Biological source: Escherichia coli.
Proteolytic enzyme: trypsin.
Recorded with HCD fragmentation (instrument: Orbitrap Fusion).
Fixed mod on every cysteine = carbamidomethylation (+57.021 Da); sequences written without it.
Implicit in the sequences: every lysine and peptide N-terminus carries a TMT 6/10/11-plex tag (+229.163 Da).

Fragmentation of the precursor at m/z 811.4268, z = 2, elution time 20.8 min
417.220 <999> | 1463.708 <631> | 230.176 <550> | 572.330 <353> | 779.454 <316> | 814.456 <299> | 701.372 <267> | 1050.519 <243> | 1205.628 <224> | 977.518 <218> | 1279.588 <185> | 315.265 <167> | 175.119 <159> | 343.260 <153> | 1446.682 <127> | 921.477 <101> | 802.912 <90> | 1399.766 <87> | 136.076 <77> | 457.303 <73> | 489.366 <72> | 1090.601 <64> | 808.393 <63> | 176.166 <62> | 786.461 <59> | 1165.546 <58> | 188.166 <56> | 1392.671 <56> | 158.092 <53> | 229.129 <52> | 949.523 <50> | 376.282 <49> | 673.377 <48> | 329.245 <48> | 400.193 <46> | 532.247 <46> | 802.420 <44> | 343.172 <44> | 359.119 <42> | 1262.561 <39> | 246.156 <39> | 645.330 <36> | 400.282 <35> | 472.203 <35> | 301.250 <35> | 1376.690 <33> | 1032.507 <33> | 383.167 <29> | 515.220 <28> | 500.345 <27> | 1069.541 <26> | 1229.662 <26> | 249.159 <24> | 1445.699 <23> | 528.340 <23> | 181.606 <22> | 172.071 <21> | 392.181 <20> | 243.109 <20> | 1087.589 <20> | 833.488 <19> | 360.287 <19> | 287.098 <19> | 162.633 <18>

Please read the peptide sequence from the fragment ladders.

The precursor at m/z 811.4268, charge 2+, has a neutral mass of 1620.839 Da.

The y series is read from the C-terminus and starts from water plus a proton (19.018):
y1 175.119: +156.101 = R
y2 246.156: +71.037 = A
y4 417.220: +171.064 = a gap that may be G + N (this step gives no order)
y5 532.247: +115.027 = D
y6 645.330: +113.083 = L/I
y7 808.393: +163.063 = Y
y8 921.477: +113.084 = L/I
y9 1050.519: +129.042 = E
y10 1165.546: +115.027 = D
y11 1279.588: +114.042 = N
From the end of the y ladder to the whole peptide (MH+): 342.26 = L/I with the terminal +229.16

Beginning at a proton (1.007), read the b ions from the N-terminus:
b? 572.330: +571.323 = residues left unassigned
b? 701.372: +129.042 = E
b? 814.456: +113.084 = L/I
b? 977.518: +163.062 = Y
b? 1090.601: +113.083 = L/I
b? 1205.628: +115.027 = D
b? 1376.690: +171.062 = a gap that may be G + N (this step gives no order)
What remains between the final b ion and the whole peptide (MH+, less water)? 227.15 = a gap that may be A + R, or L/I + N, or Q + V (this step gives no order)

These steps get as far as LNDELYLD[171.062]AR, leaving the gaps open. Each L may be isoleucine.

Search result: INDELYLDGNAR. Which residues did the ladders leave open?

171.062: GN, 171.064 by calculation
The peptide's calculated mass is 1620.831 Da.

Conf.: confident
Assigned peaks:
417.220 y4+
572.330 b3+
814.456 b5+
701.372 b4+
1050.519 y9+
1205.628 b8+
977.518 b6+
1279.588 y11+
175.119 y1+
921.477 y8+
802.912 parent-NH3++
136.076 imm. Y
1090.601 b7+
808.393 y7+
1165.546 y10+
158.092 y1-NH3+
229.129 y2-NH3+
949.523 a6+
400.193 y4-NH3+
532.247 y5+
802.420 parent-H2O++
343.172 y3-NH3+
359.119 int(NDE)
1262.561 y11-NH3+
246.156 y2+
645.330 y6+
472.203 int(NDEL)
1376.690 b10+
1032.507 y9-H2O+
515.220 y5-NH3+
172.071 int(GN)
392.181 int(YLD)
243.109 int(GNA)
287.098 int(DGN)